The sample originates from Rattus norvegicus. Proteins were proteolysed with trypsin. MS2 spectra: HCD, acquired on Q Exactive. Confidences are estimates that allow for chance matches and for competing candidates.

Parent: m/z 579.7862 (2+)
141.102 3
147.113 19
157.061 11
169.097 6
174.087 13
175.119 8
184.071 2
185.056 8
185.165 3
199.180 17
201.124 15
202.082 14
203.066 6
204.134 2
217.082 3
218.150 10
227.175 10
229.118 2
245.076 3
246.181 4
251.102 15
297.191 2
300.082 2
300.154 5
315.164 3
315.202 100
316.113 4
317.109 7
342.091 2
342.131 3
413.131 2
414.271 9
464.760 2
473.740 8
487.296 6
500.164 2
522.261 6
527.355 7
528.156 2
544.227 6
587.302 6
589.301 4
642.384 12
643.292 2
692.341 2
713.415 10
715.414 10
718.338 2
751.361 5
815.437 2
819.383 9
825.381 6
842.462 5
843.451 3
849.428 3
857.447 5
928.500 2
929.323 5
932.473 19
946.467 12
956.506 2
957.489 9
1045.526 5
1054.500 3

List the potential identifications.
1. NSDEADLVPAK, probability 0.99

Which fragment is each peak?
315.202 is y3, 147.113 is y1, 201.124 is y2-NH3, 202.082 is b2, 174.087 is a2, 642.384 is y6, 713.415 is y7, 218.150 is y2, 957.489 is y9, 414.271 is y4, 185.056 is b2-NH3, 317.109 is b3, 527.355 is y5, 169.097 is int PA, 203.066 is int SD, 842.462 is y8, 300.154 is int ADL, 316.113 is int DEA, 245.076 is int DE, 217.082 is int DE-CO, 141.102 is int PA-CO, 184.071 is b2-H2O, 229.118 is int DL, 300.082 is b3-NH3, 500.164 is b5-NH3, 297.191 is y3-H2O

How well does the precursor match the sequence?
We calculate m/z 579.7855, so the error is +1.2 ppm.

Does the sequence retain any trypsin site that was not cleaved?
Count: 0.

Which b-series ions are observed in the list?
b2 and b3.